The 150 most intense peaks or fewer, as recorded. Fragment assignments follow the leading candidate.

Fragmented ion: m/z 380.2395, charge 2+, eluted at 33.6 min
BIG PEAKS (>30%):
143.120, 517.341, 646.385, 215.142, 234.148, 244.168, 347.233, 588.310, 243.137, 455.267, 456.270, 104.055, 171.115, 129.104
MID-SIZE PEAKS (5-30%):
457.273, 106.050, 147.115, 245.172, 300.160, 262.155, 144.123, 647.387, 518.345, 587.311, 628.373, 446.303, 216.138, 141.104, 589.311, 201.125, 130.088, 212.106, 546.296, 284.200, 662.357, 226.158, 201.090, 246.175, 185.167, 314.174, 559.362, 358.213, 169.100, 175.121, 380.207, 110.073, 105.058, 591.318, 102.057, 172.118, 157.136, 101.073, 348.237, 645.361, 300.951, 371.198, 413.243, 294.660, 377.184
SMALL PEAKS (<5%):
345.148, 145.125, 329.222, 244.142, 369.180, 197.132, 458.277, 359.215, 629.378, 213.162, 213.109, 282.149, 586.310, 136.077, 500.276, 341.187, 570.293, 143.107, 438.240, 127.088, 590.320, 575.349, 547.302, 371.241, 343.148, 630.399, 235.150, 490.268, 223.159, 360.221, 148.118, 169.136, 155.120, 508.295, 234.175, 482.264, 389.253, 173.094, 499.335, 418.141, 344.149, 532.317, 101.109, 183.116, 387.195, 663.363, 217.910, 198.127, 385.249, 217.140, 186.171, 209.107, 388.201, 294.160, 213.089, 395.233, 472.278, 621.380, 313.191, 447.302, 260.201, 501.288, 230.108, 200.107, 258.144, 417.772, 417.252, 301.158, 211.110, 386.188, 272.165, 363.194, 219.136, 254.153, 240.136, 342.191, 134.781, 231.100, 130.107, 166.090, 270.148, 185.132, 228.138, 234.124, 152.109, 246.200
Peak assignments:
| m/z | ion |
|---|---|
| 147.115 | y1 +K |
| 234.148 | y2 +S |
| 347.233 | y3 +L |
| 446.303 | y4 +V |
| 517.341 | y5 +A |
| 646.385 | y6 +E |
| 243.137 | b2 +IE |
| 314.174 | b3 +A |
| 413.243 | b4 +V |
| 129.104 | y1-H2O |
| 130.088 | y1-NH3 |
| 216.138 | y2-H2O |
| 329.222 | y3-H2O |
| 499.335 | y5-H2O |
| 628.373 | y6-H2O |
| 395.233 | b4-H2O |
| 215.142 | a2 |
| 385.249 | a4 |
| 143.120 | internal AV-CO |
| 171.115 | internal AV |
| 173.094 | internal EA-CO |
| 183.116 | internal LS-H2O |
| 185.167 | internal VL-CO |
| 201.090 | internal EA |
| 201.125 | internal LS |
| 213.162 | internal VL |
| 282.149 | internal EAV-H2O |
| 284.200 | internal AVL |
| 300.160 | internal EAV |
| 101.109 | immonium K |
| 102.057 | immonium E |
| 130.107 | y1-H2O M+1 |
| 144.123 | internal AV-CO M+1 |
| 145.125 | internal AV-CO M+2 |
| 148.118 | y1 M+1 |
| 172.118 | internal AV M+1 |
| 186.171 | internal VL-CO M+1 |
| 217.140 | y2-H2O M+1 |
| 235.150 | y2 M+1 |
| 244.142 | b2 M+1 |
| 348.237 | y3 M+1 |
| 447.302 | y4 M+1 |
| 518.345 | y5 M+1 |
| 629.378 | y6-H2O M+1 |
| 647.387 | y6 M+1 |
Candidates:
- IEAVLSK - 0.99
Formula: C34H62N8O11 | Mass error: +14.0 ppm | Cleavages seen: 6 of 6 | Neutral mass: 758.464 Da

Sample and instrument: Proteolysis was carried out with trypsin. Mass spectrometer Q Exactive HF-X, fragmentation HCD.